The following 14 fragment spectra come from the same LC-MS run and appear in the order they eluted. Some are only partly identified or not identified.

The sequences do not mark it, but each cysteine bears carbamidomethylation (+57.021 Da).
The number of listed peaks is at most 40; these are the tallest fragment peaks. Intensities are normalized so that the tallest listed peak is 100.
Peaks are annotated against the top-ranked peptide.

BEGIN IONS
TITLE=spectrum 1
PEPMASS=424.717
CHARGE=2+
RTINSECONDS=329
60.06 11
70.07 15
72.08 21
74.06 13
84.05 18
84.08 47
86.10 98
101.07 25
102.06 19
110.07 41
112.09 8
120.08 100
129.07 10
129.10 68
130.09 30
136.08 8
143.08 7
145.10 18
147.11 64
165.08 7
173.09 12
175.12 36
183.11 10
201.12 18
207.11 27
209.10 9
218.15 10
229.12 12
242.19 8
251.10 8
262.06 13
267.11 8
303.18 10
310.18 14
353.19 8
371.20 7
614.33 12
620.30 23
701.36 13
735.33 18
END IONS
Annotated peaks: y(1) 147.11, y(3) 371.20, y(6) 614.33, y(7) 701.36, y(1)-H2O 129.10, y(1)-NH3 130.09, y(3)-H2O 353.19, a(2) 207.11, T immonium 74.06, K-NH3 immonium 84.08, H immonium 110.07, F immonium 120.08
Match: FSTAAHSK [high]
Formula: C37H57N11O12
Species: Caenorhabditis elegans
Stretches of unproven order: T3-A5, H6-S7

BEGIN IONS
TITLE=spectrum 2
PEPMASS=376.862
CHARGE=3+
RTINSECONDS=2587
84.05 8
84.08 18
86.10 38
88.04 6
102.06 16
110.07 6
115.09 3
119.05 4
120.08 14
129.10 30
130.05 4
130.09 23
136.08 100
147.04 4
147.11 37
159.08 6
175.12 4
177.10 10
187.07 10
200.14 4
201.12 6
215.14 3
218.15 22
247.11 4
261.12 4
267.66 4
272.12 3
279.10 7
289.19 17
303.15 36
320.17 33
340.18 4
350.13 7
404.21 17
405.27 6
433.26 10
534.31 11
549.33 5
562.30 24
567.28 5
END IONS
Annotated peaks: y(1) 147.11, y(2) 218.15, y(3) 289.19, y(4) 404.21, y(5) 567.28, b(2) 320.17, b(3) 433.26, b(4) 562.30, y(1)-H2O 129.10, y(1)-NH3 130.09, y(2)-H2O 200.14, y(2)-NH3 201.12, b(2)-NH3 303.15, a(4) 534.31, internal DA-CO 159.08, internal DA 187.07, internal YD 279.10, internal YDA 350.13, E-H2O immonium 84.05, K-NH3 immonium 84.08, L/I immonium 86.10, D immonium 88.04, E immonium 102.06, Y immonium 136.08
Match: YRIEYDAAK [high]
Formula: C51H77N13O16
Species: Caenorhabditis elegans
Stretches of unproven order: Y1-R2

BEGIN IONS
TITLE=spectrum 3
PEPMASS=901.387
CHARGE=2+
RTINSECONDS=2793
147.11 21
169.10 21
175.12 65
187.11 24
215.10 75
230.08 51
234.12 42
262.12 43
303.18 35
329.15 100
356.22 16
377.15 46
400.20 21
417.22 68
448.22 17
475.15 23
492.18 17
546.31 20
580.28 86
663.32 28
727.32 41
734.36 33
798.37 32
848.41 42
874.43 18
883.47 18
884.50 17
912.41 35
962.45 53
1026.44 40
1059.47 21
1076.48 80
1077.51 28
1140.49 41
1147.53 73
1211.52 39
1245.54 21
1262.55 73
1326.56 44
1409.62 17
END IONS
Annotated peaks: y(1) 175.12, y(2) 303.18, y(3) 417.22, y(4) 580.28, y(5) 727.32, y(6) 798.37, y(7) 912.41, y(8) 1026.44, y(9) 1140.49, y(10) 1211.52, y(11) 1326.56, b(2) 215.10, b(3) 329.15, y(3)-NH3 400.20, y(5)-CH4SO 663.32, y(6)-CH4SO 734.36, y(7)-CH4SO 848.41, y(8)-CH4SO 962.45, y(10)-CH4SO 1147.53, y(11)-CH4SO 1262.55, y(12)-CH4SO 1409.62, a(2) 187.11, internal DN 230.08, internal NF-CO 234.12, internal NF 262.12, internal DNF 377.15, internal DNFD 492.18
Match: VDNFDANNNAM[Oxidation]YNQR [high]
Formula: C73H108N24O28S
Species: Caenorhabditis elegans
Stretches of unproven order: V1-D2

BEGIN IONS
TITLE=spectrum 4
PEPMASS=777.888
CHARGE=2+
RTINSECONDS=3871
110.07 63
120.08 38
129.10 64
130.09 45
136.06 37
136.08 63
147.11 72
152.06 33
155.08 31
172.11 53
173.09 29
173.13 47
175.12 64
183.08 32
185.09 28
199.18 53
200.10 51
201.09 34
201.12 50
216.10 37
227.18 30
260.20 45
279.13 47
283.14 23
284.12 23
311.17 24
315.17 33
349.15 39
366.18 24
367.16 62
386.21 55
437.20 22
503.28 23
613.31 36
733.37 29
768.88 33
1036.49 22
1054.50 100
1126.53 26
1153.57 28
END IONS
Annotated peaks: y(1) 147.11, y(2) 260.20, y(4) 503.28, y(6) 733.37, y(9) 1054.50, y(10) 1153.57, b(2) 200.10, y(1)-H2O 129.10, y(1)-NH3 130.09, y(9)-H2O 1036.49, b(2)-NH3 183.08, b(3)-H2O 283.14, b(3)-NH3 284.12, a(2) 172.11, p-H2O++ 768.88, Y immonium 136.08
Match: QATTVGTYTEQDLK [high]
Formula: C66H107N17O26
Species: Caenorhabditis elegans
Stretches of unproven order: Q1-A2, G6-Y8, T9-E10, Q11-D12

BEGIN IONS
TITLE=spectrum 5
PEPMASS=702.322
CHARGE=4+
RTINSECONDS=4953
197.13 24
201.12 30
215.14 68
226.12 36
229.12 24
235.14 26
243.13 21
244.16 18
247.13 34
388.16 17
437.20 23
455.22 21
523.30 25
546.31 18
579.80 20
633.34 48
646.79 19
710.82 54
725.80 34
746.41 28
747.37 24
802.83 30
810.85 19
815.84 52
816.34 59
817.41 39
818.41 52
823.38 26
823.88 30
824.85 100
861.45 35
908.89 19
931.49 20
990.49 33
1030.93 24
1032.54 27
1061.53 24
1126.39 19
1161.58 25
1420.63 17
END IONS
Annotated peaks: y(4) 546.31, y(5) 633.34, y(6) 746.41, y(7) 861.45, y(8) 990.49, y(9) 1061.53, y(10)++ 579.80, b(9) 1126.39, b(12)++ 725.80, b(14)++ 824.85, b(16)++ 908.89, b(18)++ 1030.93, b(14)-H2O++ 815.84, b(14)-NH3++ 816.34, internal LS 201.12, internal DL 229.12, internal SHY 388.16, internal PRAPT 523.30
Match: NDDHEEQEEPRAPTPAEDLSHYVK [fairly high]
Formula: C118H176N34O46
Species: Caenorhabditis elegans
Stretches of unproven order: N1-E9, P10-A12, P13-T14, H21-K24

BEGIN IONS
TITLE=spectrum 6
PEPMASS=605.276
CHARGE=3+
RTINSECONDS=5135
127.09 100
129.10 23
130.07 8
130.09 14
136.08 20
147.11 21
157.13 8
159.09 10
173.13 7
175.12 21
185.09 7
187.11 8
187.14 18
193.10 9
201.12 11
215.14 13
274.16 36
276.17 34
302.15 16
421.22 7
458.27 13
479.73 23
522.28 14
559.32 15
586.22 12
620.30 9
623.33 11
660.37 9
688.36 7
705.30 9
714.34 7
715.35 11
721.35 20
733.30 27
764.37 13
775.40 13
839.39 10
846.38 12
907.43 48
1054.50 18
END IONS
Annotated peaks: y(1) 175.12, y(3) 421.22, y(4) 522.28, y(5) 623.33, y(7) 839.39, b(5) 586.22, b(6) 733.30, b(7) 846.38, y(4)-CH4SO 458.27, y(5)-CH4SO 559.32, y(7)-CH4SO 775.40, a(6) 705.30
Match: M[Oxidation]SHVDFLEDTTTVM[Oxidation]R [high]
Formula: C75H120N20O28S2
Stretches of unproven order: M1-D5, D9-T10, V13-M14

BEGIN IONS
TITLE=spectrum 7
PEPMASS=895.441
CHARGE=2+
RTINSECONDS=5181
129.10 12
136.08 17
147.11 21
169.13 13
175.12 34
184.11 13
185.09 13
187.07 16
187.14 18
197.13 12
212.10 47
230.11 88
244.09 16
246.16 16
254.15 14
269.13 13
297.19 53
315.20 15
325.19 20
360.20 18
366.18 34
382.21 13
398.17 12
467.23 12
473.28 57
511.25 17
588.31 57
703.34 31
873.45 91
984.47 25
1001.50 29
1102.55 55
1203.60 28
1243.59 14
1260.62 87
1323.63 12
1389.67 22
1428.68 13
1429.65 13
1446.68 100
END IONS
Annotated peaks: y(1) 147.11, y(12) 1323.63, b(3) 366.18, b(4) 467.23, y(1)-H2O 129.10
Match: DIHTGEILSQSDLM[Oxidation]SK [low]

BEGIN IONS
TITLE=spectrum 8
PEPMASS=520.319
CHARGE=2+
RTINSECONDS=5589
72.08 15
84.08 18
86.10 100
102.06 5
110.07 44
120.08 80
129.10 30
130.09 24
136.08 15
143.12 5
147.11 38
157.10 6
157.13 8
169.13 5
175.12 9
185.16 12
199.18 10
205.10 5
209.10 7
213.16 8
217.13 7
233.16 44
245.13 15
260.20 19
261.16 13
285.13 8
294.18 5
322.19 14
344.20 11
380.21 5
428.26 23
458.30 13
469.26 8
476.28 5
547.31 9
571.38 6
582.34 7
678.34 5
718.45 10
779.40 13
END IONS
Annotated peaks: y(1) 147.11, y(2) 260.20, y(4) 458.30, y(5) 571.38, y(6) 718.45, y(7)++ 428.26, b(3) 322.19, b(4) 469.26, b(5) 582.34, y(1)-H2O 129.10, y(1)-NH3 130.09, a(2) 157.13, internal AH 209.10, internal FL-CO 233.16, internal FL 261.16, internal HF 285.13, K-NH3 immonium 84.08, L/I immonium 86.10, H immonium 110.07, F immonium 120.08
Match: LAHFLPTLK [high]
Formula: C51H82N12O11
Species: Caenorhabditis elegans
Stretches of unproven order: L1-A2, P6-T7

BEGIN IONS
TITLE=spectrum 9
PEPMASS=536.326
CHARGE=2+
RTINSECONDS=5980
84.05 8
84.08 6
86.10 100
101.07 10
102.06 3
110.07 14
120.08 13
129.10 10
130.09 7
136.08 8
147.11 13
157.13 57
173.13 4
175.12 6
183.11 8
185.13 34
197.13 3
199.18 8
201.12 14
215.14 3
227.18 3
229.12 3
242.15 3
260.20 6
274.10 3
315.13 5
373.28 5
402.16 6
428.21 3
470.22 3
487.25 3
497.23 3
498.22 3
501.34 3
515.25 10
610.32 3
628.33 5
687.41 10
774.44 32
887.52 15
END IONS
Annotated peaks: y(1) 147.11, y(2) 260.20, y(3) 373.28, y(4) 501.34, y(6) 687.41, y(7) 774.44, y(8) 887.52, b(2) 185.13, y(1)-H2O 129.10, y(1)-NH3 130.09, a(2) 157.13, internal IS-CO 173.13, internal IS-H2O 183.11, internal LI-CO 199.18, internal IS 201.12, internal LI 227.18, internal QL 242.15, internal SGE 274.10, internal GEQ 315.13, internal SGEQ 402.16, internal GEQL 428.21, E-H2O immonium 84.05, K-NH3 immonium 84.08, L/I immonium 86.10, Q immonium 101.07, E immonium 102.06
Match: ALISGEQLLK [high]
Formula: C48H86N12O15
Species: Caenorhabditis elegans
Stretches of unproven order: A1-L2, G5-E6

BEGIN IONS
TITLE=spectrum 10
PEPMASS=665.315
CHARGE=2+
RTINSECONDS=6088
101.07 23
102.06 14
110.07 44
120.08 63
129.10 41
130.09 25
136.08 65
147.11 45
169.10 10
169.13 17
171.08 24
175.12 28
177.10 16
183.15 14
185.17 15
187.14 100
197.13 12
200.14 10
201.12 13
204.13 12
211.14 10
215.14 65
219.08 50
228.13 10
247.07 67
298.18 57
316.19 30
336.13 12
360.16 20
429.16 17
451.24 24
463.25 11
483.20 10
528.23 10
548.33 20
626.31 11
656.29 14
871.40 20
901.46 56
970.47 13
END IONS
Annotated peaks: y(1) 147.11, y(2) 204.13, y(5) 463.25, y(6) 626.31, y(8) 871.40, y(9) 970.47, b(2) 247.07, b(3) 360.16, y(1)-H2O 129.10, y(1)-NH3 130.09, a(2) 219.08, Y immonium 136.08
Match: DMLVNMYSTAGK [high]
Formula: C56H92N14O19S2
Species: Caenorhabditis elegans
Stretches of unproven order: D1-M2, N5-M6, S8-A10

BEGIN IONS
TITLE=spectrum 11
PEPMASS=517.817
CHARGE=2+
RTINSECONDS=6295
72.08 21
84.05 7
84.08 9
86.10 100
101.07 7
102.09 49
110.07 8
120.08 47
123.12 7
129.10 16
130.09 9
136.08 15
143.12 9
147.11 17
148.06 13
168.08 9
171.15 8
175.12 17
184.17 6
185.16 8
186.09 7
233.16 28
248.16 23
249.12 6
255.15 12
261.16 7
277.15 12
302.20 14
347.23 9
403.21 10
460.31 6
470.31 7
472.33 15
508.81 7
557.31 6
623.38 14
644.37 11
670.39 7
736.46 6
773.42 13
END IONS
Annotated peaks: y(1) 147.11, y(2) 248.16, y(3) 347.23, y(4) 460.31, y(5) 623.38, y(6) 736.46, b(2) 186.09, y(1)-H2O 129.10, y(1)-NH3 130.09, b(2)-H2O 168.08, b(5)-H2O 557.31, b(6)-H2O 670.39, a(1) 101.07, p-H2O++ 508.81, internal IY 277.15, V immonium 72.08, Q-NH3 immonium 84.05, K-NH3 immonium 84.08, L/I immonium 86.10, Y immonium 136.08
Match: QGIIYLVTK [high]
Formula: C49H83N11O13
Species: Caenorhabditis elegans
Stretches of unproven order: Q1-G2

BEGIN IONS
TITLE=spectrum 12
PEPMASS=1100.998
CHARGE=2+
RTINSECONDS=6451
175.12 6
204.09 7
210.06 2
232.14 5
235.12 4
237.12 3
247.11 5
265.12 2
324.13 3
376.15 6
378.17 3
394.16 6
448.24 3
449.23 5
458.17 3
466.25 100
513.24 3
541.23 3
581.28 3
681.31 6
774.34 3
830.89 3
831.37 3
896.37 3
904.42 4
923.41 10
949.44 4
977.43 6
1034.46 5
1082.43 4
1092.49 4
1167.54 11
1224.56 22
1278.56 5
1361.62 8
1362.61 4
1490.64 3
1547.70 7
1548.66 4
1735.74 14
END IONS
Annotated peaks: y(1) 175.12, y(2) 232.14, y(4) 466.25, y(5) 581.28, y(8) 923.41, y(10) 1167.54, y(11) 1224.56, y(12) 1361.62, y(12)++ 681.31, y(13) 1490.64, y(14)++ 774.34, y(15)++ 830.89, y(16)++ 904.42, b(2) 265.12, b(3) 394.16, b(4) 541.23, b(8) 977.43, b(9) 1034.46, b(11) 1278.56, b(15) 1735.74, y(4)-H2O 448.24, y(4)-NH3 449.23, b(2)-H2O 247.11, b(3)-H2O 376.15, a(2) 237.12, a(4) 513.24, a(8) 949.44, p-NH3++ 1092.49, internal PH 235.12, internal GEH 324.13, internal TEF 378.17, internal PNMD 458.17
Match: YTEFLGEHGPFPNMDPHGR [high]
Formula: C99H137N27O29S
Species: Caenorhabditis elegans
Stretches of unproven order: Y1-T2, P10-F11, P12-M14, P16-H17

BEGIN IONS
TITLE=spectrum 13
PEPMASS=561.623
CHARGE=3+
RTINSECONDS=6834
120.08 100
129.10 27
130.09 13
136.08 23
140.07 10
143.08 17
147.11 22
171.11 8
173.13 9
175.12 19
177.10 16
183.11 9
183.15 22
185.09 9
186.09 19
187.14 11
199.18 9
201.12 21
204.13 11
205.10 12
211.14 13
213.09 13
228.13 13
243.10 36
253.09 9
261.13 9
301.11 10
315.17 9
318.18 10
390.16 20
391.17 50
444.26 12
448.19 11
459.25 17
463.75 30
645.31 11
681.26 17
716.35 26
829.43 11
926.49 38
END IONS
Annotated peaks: y(1) 147.11, y(3) 318.18, b(2) 253.09, b(6) 681.26, y(1)-H2O 129.10, y(1)-NH3 130.09
Match: DHADQNIVIM[Oxidation]LVGNK [fairly high]
Formula: C71H119N21O24S
Species: Caenorhabditis elegans
Stretches of unproven order: D1-H2, A3-N6, I7-V12, G13-N14

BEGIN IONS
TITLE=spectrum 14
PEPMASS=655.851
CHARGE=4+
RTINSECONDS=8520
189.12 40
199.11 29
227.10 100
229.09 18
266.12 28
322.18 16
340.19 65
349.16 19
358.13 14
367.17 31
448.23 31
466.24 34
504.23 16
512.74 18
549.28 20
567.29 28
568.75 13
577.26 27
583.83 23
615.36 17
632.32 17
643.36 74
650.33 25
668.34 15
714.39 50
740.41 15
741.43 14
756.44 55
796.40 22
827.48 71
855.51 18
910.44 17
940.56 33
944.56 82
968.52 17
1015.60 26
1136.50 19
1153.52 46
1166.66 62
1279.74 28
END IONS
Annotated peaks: y(2) 189.12, y(8) 944.56, y(9) 1015.60, b(3) 266.12, b(4) 367.17, b(5) 466.24, b(6) 567.29, b(7) 668.34, b(8) 796.40, b(9) 910.44, b(10)++ 512.74, b(11) 1153.52, b(11)++ 577.26, b(4)-H2O 349.16, b(5)-H2O 448.23, b(6)-H2O 549.28, b(7)-H2O 650.33, b(10)-NH3++ 504.23, b(11)-NH3 1136.50, b(11)-NH3++ 568.75, internal EP-CO 199.11, internal EP 227.10, internal NN 229.09, internal PEL 340.19, internal NNE 358.13, internal PLRFE 643.36, internal PLRFEI 756.44
Match: GAHTVTTQNNEPELLAPLRFEIVA [high]
Formula: C116H186N32O37
Species: Caenorhabditis elegans
Stretches of unproven order: G1-H3, P12-L15, P17-I22, V23-A24

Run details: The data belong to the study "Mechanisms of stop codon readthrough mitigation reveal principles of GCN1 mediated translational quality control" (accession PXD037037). Species listed for the study: Caenorhabditis elegans and Homo sapiens. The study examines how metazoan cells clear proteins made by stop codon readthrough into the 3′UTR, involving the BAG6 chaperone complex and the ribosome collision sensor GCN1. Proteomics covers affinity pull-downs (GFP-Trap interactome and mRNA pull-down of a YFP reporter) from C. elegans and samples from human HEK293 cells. The proteins underwent trypsin digestion. Precursors were fragmented using HCD; instrument: Q Exactive HF.